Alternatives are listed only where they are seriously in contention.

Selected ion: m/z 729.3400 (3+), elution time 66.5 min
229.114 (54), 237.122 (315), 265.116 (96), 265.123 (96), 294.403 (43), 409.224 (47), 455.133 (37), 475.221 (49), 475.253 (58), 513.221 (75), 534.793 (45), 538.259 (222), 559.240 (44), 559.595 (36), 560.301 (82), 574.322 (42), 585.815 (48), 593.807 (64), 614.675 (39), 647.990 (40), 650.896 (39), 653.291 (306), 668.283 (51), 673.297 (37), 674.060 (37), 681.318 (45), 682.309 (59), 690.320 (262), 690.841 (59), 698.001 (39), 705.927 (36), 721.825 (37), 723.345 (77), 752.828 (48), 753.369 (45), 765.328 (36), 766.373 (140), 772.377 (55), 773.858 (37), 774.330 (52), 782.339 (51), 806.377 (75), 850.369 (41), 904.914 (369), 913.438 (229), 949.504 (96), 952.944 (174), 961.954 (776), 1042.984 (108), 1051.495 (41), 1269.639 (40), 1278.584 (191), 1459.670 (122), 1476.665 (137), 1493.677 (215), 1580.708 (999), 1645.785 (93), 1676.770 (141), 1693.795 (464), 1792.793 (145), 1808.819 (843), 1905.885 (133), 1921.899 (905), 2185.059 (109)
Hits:
- TYLDLSNTNNHFIDEYAR (0.99)
Mods: none; Formula: C96H140N26O33; Theoretical neutral mass: 2185.0076 Da; Bonds covered: 13 of 17
What each peak is: 409.224: y3 | 538.259: y4 | 653.291: y5 | 766.373: y6 | 913.438: y7 | 1278.584: y10 | 690.320: y11 2+ | 1493.677: y12 | 1580.708: y13 | 1693.795: y14 | 1808.819: y15 | 904.914: y15 2+ | 1921.899: y16 | 1042.984: y17 2+ | 265.116: b2 | 681.318: y11-H2O 2+ | 1476.665: y12-NH3 | 782.339: y13-NH3 2+ | 1676.770: y14-NH3 | 952.944: y16-NH3 2+ | 475.221: b4-H2O | 237.122: a2 | 723.345: parent-H2O 3+ | 513.221: internal NNHF

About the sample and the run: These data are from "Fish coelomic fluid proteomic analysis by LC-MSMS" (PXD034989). The digesting enzyme was trypsin. Acquisition instrument: timsTOF Pro.